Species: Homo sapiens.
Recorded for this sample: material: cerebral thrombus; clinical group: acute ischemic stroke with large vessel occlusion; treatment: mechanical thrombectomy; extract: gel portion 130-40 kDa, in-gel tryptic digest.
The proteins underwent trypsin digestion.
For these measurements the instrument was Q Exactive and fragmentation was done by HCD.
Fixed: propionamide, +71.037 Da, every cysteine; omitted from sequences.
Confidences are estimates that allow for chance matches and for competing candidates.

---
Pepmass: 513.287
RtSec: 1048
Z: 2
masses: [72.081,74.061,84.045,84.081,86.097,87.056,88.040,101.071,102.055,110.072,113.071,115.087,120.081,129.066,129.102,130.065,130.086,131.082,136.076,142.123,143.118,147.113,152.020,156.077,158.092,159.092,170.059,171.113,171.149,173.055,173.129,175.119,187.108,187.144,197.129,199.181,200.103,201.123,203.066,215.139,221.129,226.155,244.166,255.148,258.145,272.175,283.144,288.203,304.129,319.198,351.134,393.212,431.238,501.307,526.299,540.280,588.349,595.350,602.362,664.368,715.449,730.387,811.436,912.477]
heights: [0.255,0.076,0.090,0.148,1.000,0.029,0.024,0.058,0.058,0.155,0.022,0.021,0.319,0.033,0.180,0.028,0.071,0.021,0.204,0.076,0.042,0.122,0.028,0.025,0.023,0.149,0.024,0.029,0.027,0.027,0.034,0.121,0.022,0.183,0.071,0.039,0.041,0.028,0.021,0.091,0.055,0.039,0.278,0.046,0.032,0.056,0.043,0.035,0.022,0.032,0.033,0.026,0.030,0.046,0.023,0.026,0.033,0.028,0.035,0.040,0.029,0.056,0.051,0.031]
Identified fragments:
  147.11 y1 +K
  244.17 y2 +P
  501.31 y5 +TGV
  664.37 y6 +Y
  811.44 y7 +F
  912.48 y8 +T
  215.14 b2 +IT
  129.10 y1-H2O
  130.09 y1-NH3
  226.16 y2-H2O
  197.13 b2-H2O
  187.14 a2
  258.15 internal TGV
  72.08 immonium V
  74.06 immonium T
  84.08 immonium K-NH3
  86.10 immonium L/I
  120.08 immonium F
  136.08 immonium Y
Shortlist: {"ITFYTGVPK": 0.99}
Modifications: none | Theoretical neutral mass: 1024.5593 Da | Matched intensity: 63% | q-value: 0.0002 | Neutral mass: 1024.559 Da | Order not fixed by the main ion series: T5-V7